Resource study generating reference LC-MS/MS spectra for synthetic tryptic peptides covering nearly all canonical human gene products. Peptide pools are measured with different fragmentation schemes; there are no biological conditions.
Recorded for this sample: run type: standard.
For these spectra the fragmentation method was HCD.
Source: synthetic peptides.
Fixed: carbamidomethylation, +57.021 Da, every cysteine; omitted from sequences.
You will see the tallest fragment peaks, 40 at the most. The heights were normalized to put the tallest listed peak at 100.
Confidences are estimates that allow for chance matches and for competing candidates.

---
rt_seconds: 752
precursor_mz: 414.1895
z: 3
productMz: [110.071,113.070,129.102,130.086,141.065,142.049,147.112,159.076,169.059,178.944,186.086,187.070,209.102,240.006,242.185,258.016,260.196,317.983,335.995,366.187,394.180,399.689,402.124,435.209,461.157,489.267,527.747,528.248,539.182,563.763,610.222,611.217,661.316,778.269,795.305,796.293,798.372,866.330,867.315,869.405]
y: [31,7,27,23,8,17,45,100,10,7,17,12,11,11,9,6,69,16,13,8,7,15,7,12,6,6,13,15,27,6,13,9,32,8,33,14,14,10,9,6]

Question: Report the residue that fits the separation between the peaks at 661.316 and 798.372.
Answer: gap=137.056; residue=histidine (H); residue mass=137.059

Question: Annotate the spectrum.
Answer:
159.076  a2
260.196  y2
147.112  y1
661.316  y6
110.071  immonium H
129.102  y1-H2O
130.086  y1-NH3
186.086  internal GQ
528.248  y10²⁺+i
399.689  y7²⁺
798.372  y7
527.747  y10²⁺
187.070  b2
435.209  y8²⁺
209.102  internal AH
866.330  b9
169.059  b2-H2O
242.185  y2-H2O
402.124  internal GDND
394.180  internal GQAH
869.405  y8
489.267  y4

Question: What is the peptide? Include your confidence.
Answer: DAGQAHGDNDIK
Estimated probability: 0.99

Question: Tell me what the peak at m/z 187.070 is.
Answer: The peak at m/z 187.070 is assigned to b2, which represents the first 2 residues (DA), charge 1+.